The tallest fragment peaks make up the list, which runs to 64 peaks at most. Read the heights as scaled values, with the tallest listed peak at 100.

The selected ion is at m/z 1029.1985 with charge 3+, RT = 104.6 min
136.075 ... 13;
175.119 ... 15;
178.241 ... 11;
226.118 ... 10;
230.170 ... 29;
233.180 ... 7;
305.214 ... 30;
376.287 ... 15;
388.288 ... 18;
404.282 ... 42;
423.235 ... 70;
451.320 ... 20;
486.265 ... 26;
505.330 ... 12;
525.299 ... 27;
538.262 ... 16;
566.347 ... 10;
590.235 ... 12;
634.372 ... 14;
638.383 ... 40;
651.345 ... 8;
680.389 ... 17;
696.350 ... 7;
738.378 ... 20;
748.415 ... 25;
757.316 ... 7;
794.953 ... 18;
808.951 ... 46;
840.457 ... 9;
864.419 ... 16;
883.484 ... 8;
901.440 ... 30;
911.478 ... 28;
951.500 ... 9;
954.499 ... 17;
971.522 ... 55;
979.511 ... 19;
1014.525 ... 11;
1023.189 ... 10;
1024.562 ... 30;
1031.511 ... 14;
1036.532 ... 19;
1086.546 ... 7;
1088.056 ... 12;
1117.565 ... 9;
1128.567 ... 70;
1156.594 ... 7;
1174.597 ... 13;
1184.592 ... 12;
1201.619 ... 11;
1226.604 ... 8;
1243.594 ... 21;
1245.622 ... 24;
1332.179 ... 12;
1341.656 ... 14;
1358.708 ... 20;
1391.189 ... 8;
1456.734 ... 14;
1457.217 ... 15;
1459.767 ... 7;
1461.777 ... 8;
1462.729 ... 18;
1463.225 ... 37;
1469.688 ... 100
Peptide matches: {"[TMTpro]-VTENYLC[Carbamidomethyl]K[TMTpro]PEDNIYSIDFTR": "high, 99%"}
Calculated mass: 3084.5723 Da | Backbone bonds with an ion: 17 of 19 | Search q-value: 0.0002
Ion assignments: immonium Y (136.075), y1 (175.119), cleaved tag (305.214), a1 (376.287), b1 (404.282), y3 (423.235), b2 (505.330), y4 (538.262), b3 (634.372), y5 (651.345), y6 (738.378), b4 (748.415), b8^2+ (808.951), a5 (883.484), y7 (901.440), b5 (911.478), y13^2+ (951.500), b11^2+ (979.511), y8 (1014.525), p-H2O^3+ (1023.189), b6 (1024.562), y14^2+ (1031.511), b12^2+ (1036.532), y15^2+ (1088.056), y9 (1128.567), a7 (1156.594), b14^2+ (1174.597), b7 (1184.592), y17^2+ (1226.604), y10 (1243.594), b17^2+ (1332.179), y19^2+ (1341.656), y12 (1469.688)

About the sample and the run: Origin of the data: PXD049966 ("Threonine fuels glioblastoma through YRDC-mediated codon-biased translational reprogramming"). The sample was prepared from Homo sapiens. Sample conditions: strain: GSC456; material: glioblastoma stem cells; health: glioblastoma; fraction: 04. Digest: trypsin. Spectra were acquired by HCD fragmentation; the instrument was Orbitrap Fusion Lumos.